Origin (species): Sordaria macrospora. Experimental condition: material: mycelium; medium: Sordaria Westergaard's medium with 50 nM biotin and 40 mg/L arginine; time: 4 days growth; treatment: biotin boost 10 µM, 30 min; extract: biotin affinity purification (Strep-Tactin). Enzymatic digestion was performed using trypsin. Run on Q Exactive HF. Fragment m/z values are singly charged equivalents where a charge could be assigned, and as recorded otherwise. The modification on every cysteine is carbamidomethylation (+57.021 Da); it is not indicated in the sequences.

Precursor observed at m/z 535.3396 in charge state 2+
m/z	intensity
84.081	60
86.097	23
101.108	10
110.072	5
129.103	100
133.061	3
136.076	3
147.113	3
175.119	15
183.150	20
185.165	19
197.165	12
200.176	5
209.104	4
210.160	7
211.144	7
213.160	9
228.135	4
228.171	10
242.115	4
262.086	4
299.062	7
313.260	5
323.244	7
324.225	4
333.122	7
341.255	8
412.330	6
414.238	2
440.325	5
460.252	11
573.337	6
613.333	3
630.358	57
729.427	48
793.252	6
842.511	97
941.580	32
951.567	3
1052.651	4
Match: KVLVGLGVER, 0.99
Mods: none
Precursor error: -0.8 ppm
Intensity explained: 71%
Cleavages seen: 7 of 9
Protein: nitric oxide dioxygenase (SMACR_05696, A0A8S8ZP45)
Protein positions: 394-403
What each peak is: 84.081 (immonium K-NH3) | 86.097 (immonium L/I) | 101.108 (a1) | 175.119 (y1) | 185.165 (int(VL-CO)) | 200.176 (a2) | 210.160 (b2-H2O) | 211.144 (b2-NH3) | 213.160 (int(VL)) | 228.135 (int(GLG)) | 228.171 (b2) | 313.260 (a3) | 323.244 (b3-H2O) | 324.225 (b3-NH3) | 341.255 (b3) | 412.330 (a4) | 440.325 (b4) | 460.252 (y4) | 573.337 (y5) | 613.333 (y6-NH3) | 630.358 (y6) | 729.427 (y7) | 842.511 (y8) | 941.580 (y9)